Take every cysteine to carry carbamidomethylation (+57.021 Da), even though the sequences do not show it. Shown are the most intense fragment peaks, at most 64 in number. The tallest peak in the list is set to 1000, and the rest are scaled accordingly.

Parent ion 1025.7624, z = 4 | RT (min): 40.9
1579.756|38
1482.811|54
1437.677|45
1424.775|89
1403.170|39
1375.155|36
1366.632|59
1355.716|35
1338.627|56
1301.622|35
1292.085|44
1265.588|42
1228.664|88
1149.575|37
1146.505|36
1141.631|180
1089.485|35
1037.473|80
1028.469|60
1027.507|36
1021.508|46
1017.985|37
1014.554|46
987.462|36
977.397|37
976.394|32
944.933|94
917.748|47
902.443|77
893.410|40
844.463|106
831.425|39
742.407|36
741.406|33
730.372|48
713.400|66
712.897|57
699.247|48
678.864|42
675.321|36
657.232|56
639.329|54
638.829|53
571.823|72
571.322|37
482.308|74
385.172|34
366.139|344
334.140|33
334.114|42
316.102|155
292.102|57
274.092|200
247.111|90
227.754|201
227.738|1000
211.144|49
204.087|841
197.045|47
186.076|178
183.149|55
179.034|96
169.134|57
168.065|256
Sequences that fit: {"EHPEQEPELGGPSTANVDSVPIATYGPVSPTVSFQPLPR": "90%"}
Molecular formula: C182H279N47O61
Theoretical neutral mass: 4099.0175 Da
Precursor mass error: +0.7 ppm
Explained intensity: 18%
Bond coverage: 10 of 38
Neutral mass: 4099.020 Da
Stretches of unproven order: E1-E8, G11-V20, P21-Y25, P27-V28, P30-V32, S33-Q35, P36-R39
Identified fragments:
482.308 → y4
571.322 → y10(2+)
712.897 → y13(2+)
713.400 → y13(2+)+i
741.406 → y14(2+)
844.463 → y7
976.394 → b8
977.397 → b8+i
1021.508 → precursor-17(4+)
1028.469 → b20-18(2+)
1037.473 → b20(2+)
1089.485 → b9
1141.631 → y10
1146.505 → b10
1228.664 → y11
1338.627 → b26(2+)
1424.775 → y13

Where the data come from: The proteins underwent trypsin digestion. The spectra were recorded with HCD fragmentation.